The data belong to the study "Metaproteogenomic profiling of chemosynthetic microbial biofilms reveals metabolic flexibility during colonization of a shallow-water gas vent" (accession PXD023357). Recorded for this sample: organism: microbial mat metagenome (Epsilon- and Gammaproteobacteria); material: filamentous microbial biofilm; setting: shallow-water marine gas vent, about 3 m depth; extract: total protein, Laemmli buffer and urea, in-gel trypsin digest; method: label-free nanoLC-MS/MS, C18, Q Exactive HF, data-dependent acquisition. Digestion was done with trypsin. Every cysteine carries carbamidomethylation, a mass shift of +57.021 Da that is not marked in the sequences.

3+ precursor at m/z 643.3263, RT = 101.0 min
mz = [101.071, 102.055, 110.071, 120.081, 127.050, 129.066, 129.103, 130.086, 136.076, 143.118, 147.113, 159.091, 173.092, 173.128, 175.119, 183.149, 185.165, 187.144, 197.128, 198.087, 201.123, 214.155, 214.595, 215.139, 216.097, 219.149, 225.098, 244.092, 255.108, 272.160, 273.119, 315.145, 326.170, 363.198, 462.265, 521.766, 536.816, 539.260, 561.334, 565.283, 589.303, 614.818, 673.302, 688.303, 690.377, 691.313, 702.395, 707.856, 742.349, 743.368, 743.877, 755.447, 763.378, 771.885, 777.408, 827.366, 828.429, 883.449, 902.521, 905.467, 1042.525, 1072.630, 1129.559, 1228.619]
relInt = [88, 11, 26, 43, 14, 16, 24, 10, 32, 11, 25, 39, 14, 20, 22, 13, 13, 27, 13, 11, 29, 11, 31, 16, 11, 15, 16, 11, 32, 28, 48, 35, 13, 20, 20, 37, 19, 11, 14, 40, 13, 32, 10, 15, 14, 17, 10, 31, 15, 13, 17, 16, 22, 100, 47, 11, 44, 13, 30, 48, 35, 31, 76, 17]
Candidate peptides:
1. GSQIGAWVSHQSEVVTSR | 0.99
PTMs: none; Formula: C82H130N26O28; Mass error: +1.2 ppm; Bonds covered: 14 of 17; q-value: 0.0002
Fragment matches: 101.071 [immonium Q], 102.055 [immonium E], 110.071 [immonium H], 127.050 [b_2-H2O], 129.066 [int. GA], 159.091 [immonium W], 173.128 [int. VT-CO], 175.119 [y_1], 198.087 [int. SQ-H2O], 201.123 [int. VT], 216.097 [int. SQ], 225.098 [int. SH], 255.108 [b_3-H2O], 273.119 [b_3], 315.145 [int. GAW], 363.198 [y_3], 462.265 [y_4], 521.766 [y_9^2], 561.334 [y_5], 565.283 [y_10^2], 614.818 [y_11^2], 690.377 [y_6], 707.856 [y_12^2], 743.368 [y_13^2], 763.378 [y_14-NH3^2], 771.885 [y_14^2], 777.408 [y_7], 828.429 [y_15^2], 883.449 [y_16-H2O^2], 905.467 [y_8], 1042.525 [y_9], 1129.559 [y_10], 1228.619 [y_11]